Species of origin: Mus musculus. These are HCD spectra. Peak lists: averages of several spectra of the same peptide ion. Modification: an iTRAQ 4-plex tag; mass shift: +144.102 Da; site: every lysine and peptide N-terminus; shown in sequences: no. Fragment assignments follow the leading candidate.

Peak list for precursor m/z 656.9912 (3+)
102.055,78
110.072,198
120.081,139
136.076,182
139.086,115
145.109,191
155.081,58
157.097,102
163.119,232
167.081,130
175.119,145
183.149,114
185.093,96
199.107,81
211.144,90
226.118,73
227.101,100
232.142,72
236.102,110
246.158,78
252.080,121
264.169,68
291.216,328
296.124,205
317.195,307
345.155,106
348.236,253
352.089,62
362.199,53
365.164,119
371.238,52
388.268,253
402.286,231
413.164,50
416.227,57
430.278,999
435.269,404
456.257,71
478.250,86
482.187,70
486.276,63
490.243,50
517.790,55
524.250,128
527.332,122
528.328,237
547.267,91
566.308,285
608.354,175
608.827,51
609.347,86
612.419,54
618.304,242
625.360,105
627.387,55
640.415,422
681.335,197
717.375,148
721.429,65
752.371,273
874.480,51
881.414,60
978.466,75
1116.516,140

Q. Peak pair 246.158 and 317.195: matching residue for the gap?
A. The residue mass of alanine (A) is 71.037, which matches the gap of 71.037.

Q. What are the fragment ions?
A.
  291.216 y1
  348.236 y2
  435.269 y3
  566.308 y4
  681.335 y5
  752.371 y6
  881.414 y7
  978.466 y8
  246.158 b1
  317.195 b2
  430.278 b3
  527.332 b4
  640.415 b5
  524.250 y9-H3PO4²⁺
  402.286 a3
  612.419 a5
  157.097 internal PS-CO
  167.081 internal PS-H2O
  183.149 internal IP-CO
  185.093 internal PS
  199.107 internal PE-CO
  211.144 internal IP
  227.101 internal PE
  352.089 internal PSS(ph)
  413.164 internal PEAD
  102.055 imm(E)
  145.109 whole tag

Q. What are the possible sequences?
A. TAIPLPSS(ph)PEADMSGK
Posterior probability: 85%
Alternatives: TAIPLPS(ph)SPEADMSGK (prob. 10%)
Localization is not certain.

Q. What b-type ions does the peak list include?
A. b1, b2, b3, b4 and b5.

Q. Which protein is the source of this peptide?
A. NUAK family SNF1-like kinase 1 (Nuak1, Q641K5), residues 439 to 454.

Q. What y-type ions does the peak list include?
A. y1, y2, y3, y4, y5, y6, y7 and y8.